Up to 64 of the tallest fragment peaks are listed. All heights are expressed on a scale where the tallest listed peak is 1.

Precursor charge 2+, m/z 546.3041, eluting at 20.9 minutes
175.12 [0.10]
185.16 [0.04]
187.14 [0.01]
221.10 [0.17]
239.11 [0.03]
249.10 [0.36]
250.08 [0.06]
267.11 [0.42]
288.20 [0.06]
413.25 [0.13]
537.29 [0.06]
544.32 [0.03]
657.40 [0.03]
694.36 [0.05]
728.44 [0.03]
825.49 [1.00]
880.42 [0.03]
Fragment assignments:
- y1 +R, 175.12
- y2 +L, 288.20
- y4 +QQ, 544.32
- y5 +L, 657.40
- y6 +A, 728.44
- y7 +P, 825.49
- y7(2+), 413.25
- b2 +EH, 267.11
- b2-H2O, 249.10
- a2, 239.11
- p-H2O(2+), 537.29
Assignment: EHPALQQLR
How sure: 99%
Other possibilities: none
Mods: none
Elemental formula: C47H78N16O14
Calculated monoisotopic mass: 1090.5883 Da
Bonds covered: 6 of 8
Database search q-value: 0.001
Observed mass: 1090.594 Da
Residues whose order the peaks leave open: E1-H2

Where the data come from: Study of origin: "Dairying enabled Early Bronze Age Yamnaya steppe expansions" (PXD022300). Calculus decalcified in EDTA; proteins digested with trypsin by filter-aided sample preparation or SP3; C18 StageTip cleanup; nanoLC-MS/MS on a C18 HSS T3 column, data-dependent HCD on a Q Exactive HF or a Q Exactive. Proteins were cut into peptides with trypsin. The spectra were recorded on Q Exactive HF.